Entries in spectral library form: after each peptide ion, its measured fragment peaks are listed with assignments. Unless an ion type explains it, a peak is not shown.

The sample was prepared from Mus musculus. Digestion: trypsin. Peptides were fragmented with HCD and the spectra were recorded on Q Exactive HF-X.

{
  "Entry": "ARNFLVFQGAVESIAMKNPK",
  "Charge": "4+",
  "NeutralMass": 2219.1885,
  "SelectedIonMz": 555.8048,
  "peakList": [[185.165, 30.0, "internal LV-CO"], [213.160, 22.8, "internal LV"], [244.164, 45.9, "y2"], [276.135, 22.7, "internal FQ"], [342.189, 11.4, "b3"], [358.208, 27.1, "y3"], [444.748, 8.9, "y8 2+"], [461.260, 20.1, "a4"], [486.303, 12.5, "y4"], [489.256, 51.3, "b4"], [602.341, 90.2, "b5"], [622.836, 42.6, "y12 2+"], [673.416, 42.4, "a6"], [678.355, 47.8, "y13-NH3 2+"], [688.383, 41.9, "y6"], [701.410, 100.0, "b6"], [801.467, 15.4, "y7"], [848.471, 15.6, "b7"], [888.499, 32.2, "y8"], [1017.534, 30.8, "y9"], [1116.610, 11.7, "y10"], [1244.657, 14.6, "y12"]]
}
Assignment confidence: high, 99%